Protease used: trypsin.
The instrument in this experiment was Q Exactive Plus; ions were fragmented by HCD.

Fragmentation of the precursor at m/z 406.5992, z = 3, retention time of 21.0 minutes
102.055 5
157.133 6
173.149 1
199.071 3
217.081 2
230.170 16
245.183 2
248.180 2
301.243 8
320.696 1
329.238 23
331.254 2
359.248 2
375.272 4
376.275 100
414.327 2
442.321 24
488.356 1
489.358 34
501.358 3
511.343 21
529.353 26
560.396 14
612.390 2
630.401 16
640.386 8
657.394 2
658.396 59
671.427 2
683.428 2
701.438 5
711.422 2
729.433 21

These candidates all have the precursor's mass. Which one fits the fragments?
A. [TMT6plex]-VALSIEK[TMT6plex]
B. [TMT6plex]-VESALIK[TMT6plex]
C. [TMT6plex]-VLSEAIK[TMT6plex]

C, that is, [TMT6plex]-VLSEAIK[TMT6plex].

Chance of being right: 99%
Annotation:
376.275  y_1
658.396  b_4
489.358  y_2
529.353  b_3
442.321  b_2
329.238  b_1
511.343  b_3-H2O
729.433  b_5
630.401  a_4
230.170  cleaved tag
560.396  y_3
640.386  b_4-H2O
301.243  a_1
701.438  a_5
102.055  immonium E
199.071  int(SE-H2O)
501.358  a_3
414.327  a_2
711.422  b_5-H2O
359.248  y_1-NH3
671.427  y_4-H2O
217.081  int(SE)
245.183  y_2++